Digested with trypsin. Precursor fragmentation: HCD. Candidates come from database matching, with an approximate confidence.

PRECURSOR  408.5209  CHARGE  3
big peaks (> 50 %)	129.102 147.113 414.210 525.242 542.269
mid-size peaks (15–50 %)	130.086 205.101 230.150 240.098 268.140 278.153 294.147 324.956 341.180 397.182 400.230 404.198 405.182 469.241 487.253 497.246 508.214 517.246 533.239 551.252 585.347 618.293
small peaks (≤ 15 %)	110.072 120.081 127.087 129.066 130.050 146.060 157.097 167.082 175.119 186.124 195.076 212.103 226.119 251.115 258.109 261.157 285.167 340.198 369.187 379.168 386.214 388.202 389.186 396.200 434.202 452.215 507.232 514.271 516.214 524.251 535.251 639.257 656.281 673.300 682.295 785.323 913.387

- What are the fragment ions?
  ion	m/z
y1-H2O	129.102
b4-NH3	525.242
b4	542.269
y1	147.113
b3	414.210
y1-NH3	130.086
b2-NH3	268.140
y4	551.252
y4-H2O	533.239
b3-NH3	397.182
y2	294.147
y4-CH4SO	487.253
y3-H2O	404.198
y5-CH4SO	618.293
y2-CH4SO	230.150
y3-NH3	405.182
internal EQ-H2O	240.098
b5-NH3	656.281
y5	682.295
a4	514.271
b7-NH3	913.387
b2	285.167
b4-H2O	524.251
a3	386.214
b3-H2O	396.200
b5	673.300
internal EQ	258.109
b6-NH3	785.323

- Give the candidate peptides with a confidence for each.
  1) QREQMEQM[Oxidation]K - 99%

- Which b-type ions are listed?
  b2, b3, b4 and b5.

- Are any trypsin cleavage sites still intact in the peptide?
  1 in total, after R2.

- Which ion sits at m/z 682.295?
  Peak m/z 682.295 -> y5: the last 5 residues (MEQMK), charge 1+.

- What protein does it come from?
  Protein FAM50A (FAM50A, Q14320), residues 24 to 32.